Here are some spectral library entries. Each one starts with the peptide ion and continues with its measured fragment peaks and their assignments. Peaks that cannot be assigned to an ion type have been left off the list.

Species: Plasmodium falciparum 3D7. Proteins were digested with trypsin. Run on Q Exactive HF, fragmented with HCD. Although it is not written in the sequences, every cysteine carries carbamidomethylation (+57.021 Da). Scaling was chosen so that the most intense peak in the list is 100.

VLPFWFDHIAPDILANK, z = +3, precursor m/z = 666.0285
185.164=100% <a2>,
830.361=50% <int. PFWFDH>,
770.448=49% <y7>,
841.476=44% <y8>,
261.156=37% <y2>,
332.190=31% <y3>,
510.291=28% <int. PDILA>,
693.303=25% <int. PFWFD>,
147.112=22% <y1>,
213.159=22% <b2>,
445.275=22% <y4>,
558.357=21% <y5>,
159.091=18% <immonium W>,
326.170=18% <int. PDI>,
431.206=15% <int. PFW>,
244.129=15% <y2-NH3>,
400.161=13% <int. FDH>
Confidence: 99%

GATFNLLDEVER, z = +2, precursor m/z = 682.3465
760.383=100% <y6>,
987.511=73% <y8>,
647.299=71% <y5>,
120.081=61% <immonium F>,
532.272=52% <y4>,
873.466=51% <y7>,
175.119=45% <y1>,
221.128=34% <int. TF-CO>,
230.113=32% <b3>,
212.103=30% <b3-H2O>,
1134.577=25% <y9>,
262.118=21% <int. FN>,
403.230=17% <y3>,
970.482=16% <y8-NH3>,
101.071=16% <a2>,
474.198=15% <b5-NH3>,
227.175=12% <int. LL>,
363.164=11% <int. TFN>,
129.066=11% <b2>,
249.123=11% <int. TF>,
304.162=11% <y2>,
345.155=10% <int. TFN-H2O>,
199.180=10% <int. LL-CO>,
231.113=9% <int. TF-H2O>,
359.170=8% <b4-H2O>
Confidence: 99%